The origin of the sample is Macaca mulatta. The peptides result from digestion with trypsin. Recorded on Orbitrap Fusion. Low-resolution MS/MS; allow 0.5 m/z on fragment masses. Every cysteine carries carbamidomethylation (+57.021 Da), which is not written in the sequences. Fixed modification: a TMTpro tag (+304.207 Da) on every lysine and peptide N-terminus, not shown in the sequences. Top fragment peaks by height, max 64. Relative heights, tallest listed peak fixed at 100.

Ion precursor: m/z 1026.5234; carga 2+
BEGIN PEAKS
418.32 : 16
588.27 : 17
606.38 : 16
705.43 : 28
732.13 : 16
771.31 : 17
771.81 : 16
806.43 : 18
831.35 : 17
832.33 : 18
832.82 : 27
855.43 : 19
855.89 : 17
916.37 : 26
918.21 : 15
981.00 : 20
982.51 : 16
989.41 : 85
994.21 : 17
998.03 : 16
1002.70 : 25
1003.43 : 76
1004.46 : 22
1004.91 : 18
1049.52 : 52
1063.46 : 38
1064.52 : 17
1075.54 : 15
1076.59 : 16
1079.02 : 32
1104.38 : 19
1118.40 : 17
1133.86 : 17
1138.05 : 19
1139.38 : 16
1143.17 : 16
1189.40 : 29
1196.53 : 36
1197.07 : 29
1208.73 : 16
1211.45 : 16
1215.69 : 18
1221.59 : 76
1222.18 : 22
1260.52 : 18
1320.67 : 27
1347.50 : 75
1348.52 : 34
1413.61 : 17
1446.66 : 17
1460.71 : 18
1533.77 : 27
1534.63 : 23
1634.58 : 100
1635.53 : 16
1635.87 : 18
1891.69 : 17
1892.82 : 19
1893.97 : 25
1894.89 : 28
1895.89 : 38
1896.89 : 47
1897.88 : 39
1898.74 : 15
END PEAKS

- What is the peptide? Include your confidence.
  LSSVTAADTAVYYCAR
ID confidence: confident

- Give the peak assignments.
  418.32 b1, 732.13 y5, 831.35 y6, 1003.43 y8, 1004.46 y8 13C, 1049.52 b8, 1118.40 y9, 1189.40 y10, 1221.59 b10, 1260.52 y11, 1320.67 b11, 1460.71 y13, 1634.58 y15, 1635.53 y15 13C

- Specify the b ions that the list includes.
  b1, b8, b10 and b11.

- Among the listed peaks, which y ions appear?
  y5, y6, y8, y9, y10, y11, y13 and y15.

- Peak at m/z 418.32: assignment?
  The ion at m/z 418.32 is b1, corresponding to the first residue (L), charge 1+.

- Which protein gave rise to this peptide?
  Ig-like domain-containing protein (LOC106999628, A0A5F7ZS87), residues 110 to 125; number of other genes with the same peptide: 22.